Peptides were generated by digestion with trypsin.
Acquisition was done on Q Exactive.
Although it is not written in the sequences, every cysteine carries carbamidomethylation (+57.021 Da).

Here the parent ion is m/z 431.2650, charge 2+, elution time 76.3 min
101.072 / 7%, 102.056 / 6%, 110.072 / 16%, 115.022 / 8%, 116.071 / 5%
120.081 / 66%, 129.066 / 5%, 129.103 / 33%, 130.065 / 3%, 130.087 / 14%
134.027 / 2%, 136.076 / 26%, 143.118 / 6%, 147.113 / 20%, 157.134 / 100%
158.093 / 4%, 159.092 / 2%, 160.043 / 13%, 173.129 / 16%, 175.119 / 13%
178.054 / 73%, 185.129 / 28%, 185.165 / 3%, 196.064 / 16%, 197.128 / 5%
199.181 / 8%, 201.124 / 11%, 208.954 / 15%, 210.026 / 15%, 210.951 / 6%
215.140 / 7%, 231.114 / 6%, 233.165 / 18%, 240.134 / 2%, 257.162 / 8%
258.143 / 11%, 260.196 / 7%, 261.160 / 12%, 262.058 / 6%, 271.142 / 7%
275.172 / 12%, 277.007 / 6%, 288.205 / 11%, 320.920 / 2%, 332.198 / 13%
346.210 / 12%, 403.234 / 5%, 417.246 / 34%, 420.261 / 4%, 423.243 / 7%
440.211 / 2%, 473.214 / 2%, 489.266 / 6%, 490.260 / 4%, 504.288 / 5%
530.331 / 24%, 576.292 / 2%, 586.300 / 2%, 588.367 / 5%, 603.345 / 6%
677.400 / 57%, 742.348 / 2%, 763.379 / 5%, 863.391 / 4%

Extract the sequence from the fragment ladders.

Precursor m/z = 431.2650, charge = 2+, neutral mass = 860.515 Da.

y series, C-terminal end first, starting from the mass of water plus a proton (19.018):
y1 147.113: +128.095 = K
y2 275.172: +128.059 = Q
y3 346.210: +71.038 = A
y4 417.246: +71.036 = A
y5 530.331: +113.085 = L/I
y6 677.400: +147.069 = F
MH+ - last y ion: 184.12 = possibly A + L/I

b ladder (N-terminus first), start = proton (1.007):
b2 185.129: +184.122 = possibly A + L/I
b3 332.198: +147.069 = F

These steps get as far as <184.122>FLAAQK, leaving the gaps open. I and L are not distinguished.

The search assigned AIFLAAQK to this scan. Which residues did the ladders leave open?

Gap 184.122 -> AI (184.121)
Total: 860.512 Da calculated, 860.515 Da from the precursor.

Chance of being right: 99%
Peak assignments: 101.072 = Imm-Q; 120.081 = Imm-F; 129.103 = y1-18; 130.087 = y1-17; 147.113 = y1; 157.134 = a2; 185.129 = b2; 233.165 = internal IF-28; 257.162 = y2-18; 258.143 = y2-17; 261.160 = internal IF; 271.142 = internal AAQ; 275.172 = y2; 332.198 = b3; 346.210 = y3; 403.234 = internal FLAA; 417.246 = y4; 530.331 = y5; 677.400 = y6